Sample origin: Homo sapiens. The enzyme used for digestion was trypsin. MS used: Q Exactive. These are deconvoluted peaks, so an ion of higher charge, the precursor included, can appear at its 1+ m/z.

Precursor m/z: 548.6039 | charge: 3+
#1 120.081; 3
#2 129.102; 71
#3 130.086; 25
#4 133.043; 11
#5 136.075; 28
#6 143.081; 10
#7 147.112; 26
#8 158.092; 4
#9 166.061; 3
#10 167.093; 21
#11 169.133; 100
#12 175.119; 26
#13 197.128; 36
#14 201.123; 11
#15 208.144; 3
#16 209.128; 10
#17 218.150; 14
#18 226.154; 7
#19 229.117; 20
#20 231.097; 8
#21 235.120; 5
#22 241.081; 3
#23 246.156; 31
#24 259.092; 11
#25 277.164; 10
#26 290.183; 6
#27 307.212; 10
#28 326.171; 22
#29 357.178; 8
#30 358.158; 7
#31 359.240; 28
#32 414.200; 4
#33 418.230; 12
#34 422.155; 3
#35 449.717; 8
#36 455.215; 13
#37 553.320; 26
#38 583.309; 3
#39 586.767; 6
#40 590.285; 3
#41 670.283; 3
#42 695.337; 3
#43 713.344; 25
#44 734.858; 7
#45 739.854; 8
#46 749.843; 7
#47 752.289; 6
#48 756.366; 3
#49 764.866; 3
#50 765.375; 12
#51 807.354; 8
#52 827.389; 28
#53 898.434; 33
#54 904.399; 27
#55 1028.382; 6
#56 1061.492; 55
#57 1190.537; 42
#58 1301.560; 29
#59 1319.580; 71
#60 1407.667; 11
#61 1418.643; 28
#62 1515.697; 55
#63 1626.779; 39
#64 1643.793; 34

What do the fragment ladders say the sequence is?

For precursor m/z 548.6039 and charge 3+: neutral mass 1642.790 Da.

Reading from the C-terminal end, the y series starts at water plus a proton (19.018):
y1 175.119: +156.101 = R
y2 246.156: +71.037 = A
y3 359.240: +113.084 = L/I
y4 553.320: +194.080 = H(+57.02)
y5 713.344: +160.024 = C(+57.02)
y6 827.389: +114.045 = N
y7 898.434: +71.045 = A
y8 1061.492: +163.058 = Y
y9 1190.537: +129.045 = E
y10 1319.580: +129.043 = E
y11 1418.643: +99.063 = V
y12 1515.697: +97.054 = P
From the final y ion to the whole peptide (MH+): 128.10 = K

b series from the N-terminal end, starting value H+ (1.007):
b2 226.154: +225.147 = a mass that would fit K + P
b? 583.309: +357.155 = an unassigned stretch

The matched sequence, KPVEEYANC[Carbamidomethyl]H[Carbamidomethyl]LAR, has a theoretical mass of 1642.789 Da. These steps cannot tell L from I.

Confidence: strong
Peak identities:
m/z 133.043: imm. C(cam)
m/z 136.075: imm. Y
m/z 158.092: y1-NH3
m/z 169.133: internal-PV-CO
m/z 175.119: y1
m/z 197.128: internal-PV
m/z 201.123: internal-VE-CO
m/z 208.144: b2-H2O
m/z 209.128: b2-NH3
m/z 226.154: b2
m/z 229.117: internal-VE
m/z 231.097: internal-EE-CO
m/z 241.081: internal-EE-H2O
m/z 246.156: y2
m/z 259.092: internal-EE
m/z 277.164: y4++
m/z 307.212: b3-H2O
m/z 326.171: internal-PVE
m/z 357.178: y5++
m/z 358.158: internal-VEE
m/z 359.240: y3
m/z 414.200: y6++
m/z 422.155: internal-EEY
m/z 449.717: y7++
m/z 455.215: internal-PVEE
m/z 553.320: y4
m/z 583.309: b5
m/z 586.767: y9-H2O++
m/z 713.344: y5
m/z 749.843: y12-NH3++
m/z 827.389: y6
m/z 898.434: y7
m/z 1061.492: y8
m/z 1190.537: y9
m/z 1301.560: y10-H2O
m/z 1319.580: y10
m/z 1418.643: y11
m/z 1515.697: y12
m/z 1643.793: precursor